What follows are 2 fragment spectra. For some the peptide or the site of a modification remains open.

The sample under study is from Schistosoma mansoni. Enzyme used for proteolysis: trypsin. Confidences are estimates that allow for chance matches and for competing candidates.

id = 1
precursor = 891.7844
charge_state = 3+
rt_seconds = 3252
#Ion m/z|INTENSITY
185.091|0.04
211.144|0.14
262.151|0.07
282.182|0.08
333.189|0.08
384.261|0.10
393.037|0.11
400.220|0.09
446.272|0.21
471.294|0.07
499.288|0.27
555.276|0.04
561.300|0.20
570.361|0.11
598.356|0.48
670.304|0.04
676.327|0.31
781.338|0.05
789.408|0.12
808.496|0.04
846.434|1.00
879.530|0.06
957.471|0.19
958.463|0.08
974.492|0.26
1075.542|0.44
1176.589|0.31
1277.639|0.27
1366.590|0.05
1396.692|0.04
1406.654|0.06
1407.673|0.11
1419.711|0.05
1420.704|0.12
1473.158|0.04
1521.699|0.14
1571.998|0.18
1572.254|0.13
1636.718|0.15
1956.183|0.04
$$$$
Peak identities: 262.15 (y2); 333.19 (y3); 446.27 (y4); 561.30 (y5); 676.33 (y6); 789.41 (y7); 846.43 (y8); 974.49 (y9); 1075.54 (y10); 1176.59 (y11); 1277.64 (y12); 1521.70 (y14); 1636.72 (y15); 400.22 (b4); 499.29 (b5); 598.36 (b6); 808.50 (b8); 879.53 (b9); 1396.69 (b14); 957.47 (y9-NH3); 471.29 (a5); 570.36 (a6); 211.14 (int. PL); 282.18 (int. PLA); 384.26 (int. KGVV); 555.28 (int. PLAGTD)
Potential peptides: {"VDKGVVPLAGTDN[+0.9840]ETTTQGLDDLASR": 0.60, "VDKGVVPLAGTDNETTTQGLDDLASR isolated at M+1": 0.25}
Deamidation and a 13C precursor both add about 1 Da.
Observed mass: 2672.331 Da

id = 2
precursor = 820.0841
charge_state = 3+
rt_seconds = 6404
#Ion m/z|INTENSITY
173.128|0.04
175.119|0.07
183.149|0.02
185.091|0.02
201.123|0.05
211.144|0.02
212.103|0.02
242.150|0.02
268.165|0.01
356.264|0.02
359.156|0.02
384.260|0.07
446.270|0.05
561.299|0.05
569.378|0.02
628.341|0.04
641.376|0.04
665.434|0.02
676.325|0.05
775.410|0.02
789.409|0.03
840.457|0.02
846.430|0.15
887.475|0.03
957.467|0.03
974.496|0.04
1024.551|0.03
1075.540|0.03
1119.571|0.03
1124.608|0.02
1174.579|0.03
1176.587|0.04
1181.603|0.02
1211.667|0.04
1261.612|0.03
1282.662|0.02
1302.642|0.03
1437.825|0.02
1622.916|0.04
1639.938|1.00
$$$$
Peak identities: 175.12 (y1); 446.27 (y4); 561.30 (y5); 676.33 (y6); 789.41 (y7); 846.43 (y8); 974.50 (y9); 1075.54 (y10); 1176.59 (y11); 384.26 (b4); 665.43 (b7); 1282.66 (b13); 957.47 (y9-NH3); 268.17 (b3-NH3); 356.26 (a4); 242.15 (int. LAG)
Potential peptides: {"KGVVPLAGTDNETTTQGLDDLASR": 0.99}
Formula: C102H172N30O40 | Theoretical neutral mass: 2457.2347 Da | Matched intensity: 30% | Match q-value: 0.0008 | Observed mass: 2457.230 Da | Specificity: one end was not made by the enzyme